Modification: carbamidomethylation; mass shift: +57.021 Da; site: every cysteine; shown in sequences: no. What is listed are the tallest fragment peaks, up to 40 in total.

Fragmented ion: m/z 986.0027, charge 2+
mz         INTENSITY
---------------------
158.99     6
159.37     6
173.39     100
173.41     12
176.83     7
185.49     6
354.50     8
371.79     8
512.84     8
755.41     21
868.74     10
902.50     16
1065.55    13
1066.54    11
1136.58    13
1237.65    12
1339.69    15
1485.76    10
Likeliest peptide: ATIEAFTTAYFGPNIQAR
Certainty: 0.90
Modifications: none
Precursor mass error: +0.5 ppm
Matched intensity: 30%
Bond coverage: 6 of 17
Species: Ferrimicrobium acidiphilum
Measured neutral mass: 1969.991 Da
Peak identities:
* 755.41 = y7
* 902.50 = y8
* 1065.55 = y9
* 1136.58 = y10
* 1237.65 = y11
* 1485.76 = y13

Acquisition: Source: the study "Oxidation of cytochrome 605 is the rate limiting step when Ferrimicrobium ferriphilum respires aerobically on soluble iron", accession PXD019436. The sample under study is from Ferrimicrobium acidiphilum DSM 19497. Sample conditions: run type: fraction series; strain: DSM 19497; material: cells; fraction: basic reverse phase fraction 04. Proteins were proteolysed with trypsin. Spectra from Orbitrap Fusion, fragmentation method HCD.